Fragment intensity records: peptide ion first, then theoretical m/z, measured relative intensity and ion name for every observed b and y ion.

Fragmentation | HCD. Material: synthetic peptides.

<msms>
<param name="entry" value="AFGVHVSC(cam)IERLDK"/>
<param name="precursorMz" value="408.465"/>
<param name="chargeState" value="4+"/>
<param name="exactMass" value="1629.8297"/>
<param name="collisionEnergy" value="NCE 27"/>
<mzs>147.113 219.113 262.140 266.166 375.224 419.545 419.552 452.575 467.245 471.582 510.761 512.262 520.605 531.325 560.295 628.814 628.824 660.367 678.359 698.362 706.869 773.452 933.482 1020.514 1119.583</mzs>
<intensities>142 73 26 31 14 939 939 123 74 1000 299 8 812 32 430 494 494 129 37 22 129 56 31 128 29</intensities>
<label>"y1" "b2" "y2" "y4²⁺" "y3" "b11³⁺" "y10³⁺" "y11³⁺" "y7²⁺" "y12³⁺" "y8²⁺" "b5" "y13³⁺" "y4" "y9²⁺" "b11²⁺" "y10²⁺" "y5" "y11²⁺" "b7" "y12²⁺" "y6" "y7" "y8" "y9"</label>
</msms>

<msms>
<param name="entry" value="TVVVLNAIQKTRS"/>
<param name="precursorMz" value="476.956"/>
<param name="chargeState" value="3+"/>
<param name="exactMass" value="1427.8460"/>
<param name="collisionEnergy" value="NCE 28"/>
<mzs>106.050 201.123 262.151 300.192 310.180 363.199 366.722 402.240 459.262 491.294 515.804 565.338 614.872 619.352 664.406 803.473 917.516 1030.600</mzs>
<intensities>42 282 7 47 5 33 6 15 91 27 344 349 1000 65 20 38 65 51</intensities>
<label>"y1" "b2" "y2" "b3" "y5²⁺" "y3" "y6²⁺" "y7²⁺" "y8²⁺" "y4" "y9²⁺" "y10²⁺" "y11²⁺" "y5" "y12²⁺" "y7" "y8" "y9"</label>
</msms>

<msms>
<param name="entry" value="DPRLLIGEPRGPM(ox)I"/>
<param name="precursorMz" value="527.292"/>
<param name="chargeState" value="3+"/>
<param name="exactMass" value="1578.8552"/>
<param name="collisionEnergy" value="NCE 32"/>
<mzs>132.102 241.640 279.137 298.182 343.686 354.724 369.188 376.190 383.235 433.212 436.718 447.756 482.272 493.260 589.313 595.356 602.844 686.365 708.440 724.888 765.462 815.408 872.429 894.504 985.514</mzs>
<intensities>215 15 25 88 324 42 25 19 80 22 7 35 255 6 33 610 228 1000 112 98 164 49 321 48 32</intensities>
<label>"y1" "b4²⁺" "y2" "b5²⁺" "y6²⁺" "b6²⁺" "b3" "y3" "b7²⁺" "y4" "y8²⁺" "b8²⁺" "b4" "y9²⁺" "y5" "b5" "b11²⁺" "y6" "b6" "b13²⁺" "b7" "y7" "y8" "b8" "y9"</label>
</msms>